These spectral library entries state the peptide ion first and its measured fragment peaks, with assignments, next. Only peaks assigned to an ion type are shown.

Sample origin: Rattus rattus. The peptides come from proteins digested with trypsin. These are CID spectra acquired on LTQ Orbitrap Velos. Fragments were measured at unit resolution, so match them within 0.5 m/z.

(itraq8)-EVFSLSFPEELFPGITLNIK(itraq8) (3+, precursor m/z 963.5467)
434.3 4.2 b1 | 451.3 16.9 y1 | 533.3 8.7 b2
564.5 3.9 y2 | 580.4 30.6 y8^2 | 678.5 18.0 y3
679.5 7.7 y3 iso1 | 735.4 10.3 b10^2 | 791.8 29.1 y4 or b11^2
862.6 3.9 b5-18 | 865.8 23.9 b12^2 | 880.6 11.9 b5
881.6 5.5 b5 iso1 | 888.1 6.2 y13^2 | 892.6 36.0 y5
893.6 11.3 y5 iso1 | 967.6 2.7 b6 | 1005.7 5.5 y6
1006.8 3.4 y6 iso1 | 1062.8 5.2 y7 | 1114.6 42.3 b7
1115.8 14.3 b7 iso1 | 1141.8 3.5 y8-18 | 1159.8 100.0 y8
1160.8 34.5 y8 iso1 | 1220.0 15.0 b19^2 or y19-17^2 | 1306.9 9.1 y9
1307.9 4.3 y9 iso1 | 1340.7 4.2 b9 | 1469.9 3.4 b10
1582.8 8.1 b11 | 1583.9 4.6 b11 iso1 | 1729.9 28.9 b12
1730.9 26.7 b12 iso1
Match confidence: very strong

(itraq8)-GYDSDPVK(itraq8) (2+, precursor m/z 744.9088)
362.3 4.8 b1 | 451.4 20.1 y1 | 452.4 2.5 y1 iso1
497.3 3.6 a2 | 525.3 5.7 b2 | 629.5 2.6 y3-18
640.4 29.6 b3 | 641.4 6.2 b3 iso1 | 647.5 92.1 y3
648.5 19.3 y3 iso1 | 709.4 2.2 b4-18 | 824.4 5.9 b5-18
825.5 1.3 b5-18 iso1 | 842.5 100.0 b5 | 843.4 27.8 b5 iso1
849.6 10.5 y5 | 850.6 3.9 y5 iso1 | 964.6 5.1 y6
965.6 1.9 y6 iso1 | 1038.6 8.2 b7 | 1039.6 3.7 b7 iso1
1127.7 2.2 y7
Match confidence: very strong

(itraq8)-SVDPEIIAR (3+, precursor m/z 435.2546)
246.2 5.1 y2 | 342.3 2.1 y3-17 | 343.3 5.5 b4-18^2
350.0 100.0 y6^2 | 352.3 6.0 b4^2 | 359.4 18.6 y3
360.4 2.7 y3 iso1 | 392.3 7.8 b1 | 407.4 18.9 y7^2
472.4 16.7 y4 | 473.4 17.4 b2-18 or b6^2 | 491.3 14.2 b2
492.3 1.7 b2 iso1 | 529.9 5.0 b7^2 | 588.4 2.3 b3-18
601.4 4.2 y5 | 606.4 63.3 b3 | 607.3 11.6 b3 iso1
698.5 12.7 y6 | 699.5 4.8 y6 iso1 | 813.5 2.8 y7
832.5 11.5 b5 | 833.5 2.0 b5 iso1
Match confidence: very strong

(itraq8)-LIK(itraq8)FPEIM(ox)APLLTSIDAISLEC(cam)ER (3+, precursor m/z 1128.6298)
418.4 36.2 b1 | 464.2 12.1 y3 | 482.4 8.4 b3^2
531.4 23.7 b2 | 593.2 13.7 y4 | 669.2 40.8 b6^2
706.5 12.8 y5 | 707.4 7.2 y5 iso1 | 793.5 91.3 y6
794.5 33.5 y6 iso1 | 799.0 19.3 b8^2 | 834.8 56.7 b9^2
906.6 36.7 y7 | 939.9 39.0 b11^2 | 963.8 40.0 b3
977.5 74.6 y8 | 978.6 51.5 y8 iso1 | 1082.8 18.4 a4
1092.6 76.7 y9 | 1093.6 56.6 y9 iso1 | 1138.0 16.8 b15-18^2 or y20^2
1204.2 14.0 b16^2 | 1205.7 32.7 y10 | 1292.7 72.3 y11
1293.6 70.9 y11 iso1 | 1336.9 10.0 b6 | 1393.7 100.0 y12
1394.7 82.1 y12 iso1 | 1450.0 21.8 b7 | 1450.9 13.3 b7 iso1
1461.1 13.5 b21^2 | 1506.9 19.8 y13 | 1541.0 44.2 b22^2
1597.0 9.2 b8 | 1598.0 10.3 b8 iso1 | 1668.1 19.8 b9
1716.9 69.0 y15 | 1717.9 91.3 y15 iso1 | 1788.1 16.7 y16
1789.0 19.4 y16 iso1
Match confidence: very strong

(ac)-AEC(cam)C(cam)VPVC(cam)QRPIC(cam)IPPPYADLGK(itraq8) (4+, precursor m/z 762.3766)
403.2 3.4 b3 | 451.4 6.9 y1 | 508.4 43.3 y2
509.4 9.2 y2 iso1 | 563.3 4.3 b4 | 621.5 3.2 y3
631.4 12.0 y9^2 | 652.0 2.6 b10^2 | 662.3 12.8 b5
663.4 3.4 b5 iso1 | 730.7 10.2 y16^3 | 736.6 4.8 y4
796.2 100.0 y18^3 | 829.3 16.0 y19^3 | 873.3 5.8 y13^2
893.7 3.1 b14^2 | 1213.8 3.7 b20^2
Match confidence: very strong